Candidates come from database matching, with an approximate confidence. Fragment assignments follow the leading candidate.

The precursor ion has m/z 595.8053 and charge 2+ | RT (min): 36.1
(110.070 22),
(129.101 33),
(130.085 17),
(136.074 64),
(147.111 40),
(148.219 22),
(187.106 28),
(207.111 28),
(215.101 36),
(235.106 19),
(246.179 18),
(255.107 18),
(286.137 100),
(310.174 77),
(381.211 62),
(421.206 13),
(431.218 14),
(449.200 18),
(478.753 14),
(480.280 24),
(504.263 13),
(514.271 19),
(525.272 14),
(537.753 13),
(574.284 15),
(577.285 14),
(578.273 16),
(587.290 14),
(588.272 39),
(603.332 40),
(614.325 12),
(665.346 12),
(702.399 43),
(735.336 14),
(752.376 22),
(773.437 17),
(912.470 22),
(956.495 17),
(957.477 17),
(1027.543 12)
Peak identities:
* 147.111 = y1
* 246.179 = y2
* 504.263 = y4
* 603.332 = y5
* 702.399 = y6
* 773.437 = y7
* 956.495 = y9
* 478.753 = y9(2+)
* 1027.543 = y10
* 514.271 = y10(2+)
* 235.106 = b2
* 588.272 = b6
* 129.101 = y1-18
* 130.085 = y1-17
* 207.111 = a2
* 587.290 = parent-17(2+)
* 255.107 = int AS[-18.0106]N
* 136.074 = imm. Y
Rank 1: YAS[-18.0106]NAVVEEVK
How sure: 90%
Theoretical neutral mass: 1189.5979 Da
Precursor error: -1.6 ppm
Explained intensity: 44%
Residues the ladder does not order: S3-N4

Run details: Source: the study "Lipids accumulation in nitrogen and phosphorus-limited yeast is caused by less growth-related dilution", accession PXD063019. Organisms in this study: Yarrowia lipolytica and Rhodotorula toruloides. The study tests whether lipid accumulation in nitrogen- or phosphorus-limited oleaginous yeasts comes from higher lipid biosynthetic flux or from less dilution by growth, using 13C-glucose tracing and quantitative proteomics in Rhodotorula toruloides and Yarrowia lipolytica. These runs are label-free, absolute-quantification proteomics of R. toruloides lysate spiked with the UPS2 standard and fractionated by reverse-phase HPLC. Recorded for this sample: strain: IFO0880; material: cells; method: label-free data-dependent acquisition, Orbitrap Fusion Lumos. Proteolysis was carried out with trypsin. Fragmentation | HCD.